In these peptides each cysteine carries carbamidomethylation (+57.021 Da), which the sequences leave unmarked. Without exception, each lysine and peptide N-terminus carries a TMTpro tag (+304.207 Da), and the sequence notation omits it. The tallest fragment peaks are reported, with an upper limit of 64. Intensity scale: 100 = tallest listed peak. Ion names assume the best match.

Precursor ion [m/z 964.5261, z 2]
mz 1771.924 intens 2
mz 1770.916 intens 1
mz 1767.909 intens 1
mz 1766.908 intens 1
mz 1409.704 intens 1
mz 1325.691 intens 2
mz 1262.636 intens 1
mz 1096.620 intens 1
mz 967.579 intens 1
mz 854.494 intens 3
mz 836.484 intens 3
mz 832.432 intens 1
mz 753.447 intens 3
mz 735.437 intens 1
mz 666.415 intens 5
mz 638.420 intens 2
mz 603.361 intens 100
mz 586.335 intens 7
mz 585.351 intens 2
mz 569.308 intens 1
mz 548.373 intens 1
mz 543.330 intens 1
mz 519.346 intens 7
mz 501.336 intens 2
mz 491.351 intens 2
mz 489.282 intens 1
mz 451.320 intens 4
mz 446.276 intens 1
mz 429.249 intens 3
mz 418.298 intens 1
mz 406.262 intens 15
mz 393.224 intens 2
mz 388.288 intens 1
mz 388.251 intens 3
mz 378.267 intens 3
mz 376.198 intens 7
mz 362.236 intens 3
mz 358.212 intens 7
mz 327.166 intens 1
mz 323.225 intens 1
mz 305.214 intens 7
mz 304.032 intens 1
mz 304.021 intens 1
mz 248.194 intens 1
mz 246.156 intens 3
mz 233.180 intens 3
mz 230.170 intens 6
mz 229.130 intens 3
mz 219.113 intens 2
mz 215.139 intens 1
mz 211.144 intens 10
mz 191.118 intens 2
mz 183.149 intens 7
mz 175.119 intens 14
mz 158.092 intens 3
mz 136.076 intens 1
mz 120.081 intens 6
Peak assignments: 120.081 (imm. F); 158.092 (y1-NH3); 175.119 (y1); 183.149 (internal PL-CO); 191.118 (internal FA-CO); 211.144 (internal PL); 215.139 (internal TL); 219.113 (internal FA); 229.130 (y2-NH3); 246.156 (y2); 305.214 (intact tag); 358.212 (internal PLF); 376.198 (y3-NH3); 378.267 (a1); 393.224 (y3); 406.262 (b1); 429.249 (internal PLFA); 489.282 (y4-NH3); 491.351 (a2); 501.336 (b2-H2O); 519.346 (b2); 586.335 (y5-NH3); 603.361 (y5); 638.420 (a3); 666.415 (b3); 735.437 (b4-H2O); 753.447 (b4); 832.432 (y7); 836.484 (b5-H2O); 854.494 (b5); 967.579 (b6); 1096.620 (b7); 1262.636 (y11); 1325.691 (b9); 1409.704 (y12)
Likeliest peptide: TIFSTLENDPLFAR
Est. probability: 0.99
Next best: n/a
Modifications: only the fixed ones | Molecular formula: C82[13C]7H139N19[15N]2O26 | Source protein: Peroxisomal acyl-coenzyme A oxidase 3 (Acox3, Q63448) | Position in protein: 50-63 | Protein's organism: Rattus norvegicus | Observed mass: 1927.038 Da | Order not fixed by the main ion series: N8-D9, P10-L11

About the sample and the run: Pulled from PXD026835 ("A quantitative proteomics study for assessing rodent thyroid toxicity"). In terms of species, the sample is from Rattus norvegicus. Conditions of this sample: strain: Wistar (RjHan:WI), male; material: liver; fraction: 1. The digesting enzyme was trypsin. Data were collected with HCD fragmentation on Q Exactive HF.